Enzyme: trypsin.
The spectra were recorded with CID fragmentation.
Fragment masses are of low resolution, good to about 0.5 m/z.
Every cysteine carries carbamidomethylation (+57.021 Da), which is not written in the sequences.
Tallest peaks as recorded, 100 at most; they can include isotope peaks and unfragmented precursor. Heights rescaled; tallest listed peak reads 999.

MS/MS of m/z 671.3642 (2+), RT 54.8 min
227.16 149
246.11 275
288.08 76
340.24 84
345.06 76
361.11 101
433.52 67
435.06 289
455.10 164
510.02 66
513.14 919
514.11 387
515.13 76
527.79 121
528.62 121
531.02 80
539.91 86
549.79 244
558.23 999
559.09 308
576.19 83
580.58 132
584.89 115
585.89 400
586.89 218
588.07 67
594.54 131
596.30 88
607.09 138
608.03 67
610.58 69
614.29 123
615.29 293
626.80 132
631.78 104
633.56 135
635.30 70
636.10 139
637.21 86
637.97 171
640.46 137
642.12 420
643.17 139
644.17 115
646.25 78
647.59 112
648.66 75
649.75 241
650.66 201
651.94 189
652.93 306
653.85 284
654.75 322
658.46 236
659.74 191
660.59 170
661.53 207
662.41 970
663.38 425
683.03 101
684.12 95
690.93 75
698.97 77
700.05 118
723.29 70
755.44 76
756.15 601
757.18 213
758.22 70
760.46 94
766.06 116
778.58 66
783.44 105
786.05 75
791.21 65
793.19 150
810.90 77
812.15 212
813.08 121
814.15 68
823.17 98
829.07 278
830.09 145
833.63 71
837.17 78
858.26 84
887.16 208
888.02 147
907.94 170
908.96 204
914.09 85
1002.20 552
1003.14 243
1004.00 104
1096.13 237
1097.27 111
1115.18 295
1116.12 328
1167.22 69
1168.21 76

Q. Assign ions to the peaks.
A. 246.11 (y2), 345.06 (y3), 455.10 (b4), 513.14 (y5), 514.11 (y5 iso1), 558.23 (y10^2), 585.89 (b5), 642.12 (y6), 643.17 (y6 iso1), 662.41 (precursor-H2O^2), 683.03 (b6-NH3), 700.05 (b6), 756.15 (y7), 757.18 (y7 iso1), 812.15 (b7-NH3), 813.08 (b7-NH3 iso1), 829.07 (b7), 830.09 (b7 iso1), 887.16 (y8), 888.02 (y8 iso1), 1002.20 (y9), 1003.14 (y9 iso1), 1096.13 (b10), 1097.27 (b10 iso1), 1115.18 (y10), 1167.22 (b11)

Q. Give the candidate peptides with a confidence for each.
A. {"LLLDMNEPAVAR": "almost certain, 99%"}

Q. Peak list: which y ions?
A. y2, y3, y5, y6, y7, y8, y9 and y10.